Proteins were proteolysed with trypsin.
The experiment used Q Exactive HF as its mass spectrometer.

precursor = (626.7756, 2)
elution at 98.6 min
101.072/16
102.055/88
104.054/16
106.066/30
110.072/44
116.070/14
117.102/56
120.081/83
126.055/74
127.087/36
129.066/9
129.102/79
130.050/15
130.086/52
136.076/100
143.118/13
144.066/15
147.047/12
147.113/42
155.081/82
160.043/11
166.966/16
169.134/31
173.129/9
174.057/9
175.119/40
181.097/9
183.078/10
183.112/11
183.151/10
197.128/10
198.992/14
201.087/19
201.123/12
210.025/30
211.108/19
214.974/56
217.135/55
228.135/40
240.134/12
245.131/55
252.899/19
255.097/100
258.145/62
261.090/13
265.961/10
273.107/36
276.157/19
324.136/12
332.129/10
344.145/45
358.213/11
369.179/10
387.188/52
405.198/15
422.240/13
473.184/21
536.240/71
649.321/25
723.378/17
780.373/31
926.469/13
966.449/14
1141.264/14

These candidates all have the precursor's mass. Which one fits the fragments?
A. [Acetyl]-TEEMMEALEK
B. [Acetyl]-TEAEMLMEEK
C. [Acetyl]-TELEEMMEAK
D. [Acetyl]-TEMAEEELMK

Which one? B, [Acetyl]-TEAEMLMEEK. Matches among the b and y ions: 4 for A, 10 for B, 3 for C and 4 for D.

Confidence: confident
Peak identities:
E immonium: 102.055
M immonium: 104.054
a1: 116.070
y1-H2O: 129.102
y1-NH3: 130.086
b1: 144.066
y1: 147.113
b2-H2O: 255.097
y2-H2O: 258.145
b2: 273.107
y2: 276.157
AEM internal: 332.129
b3: 344.145
y3-H2O: 387.188
y3: 405.198
b4: 473.184
y4: 536.240
y5: 649.321
y6: 780.373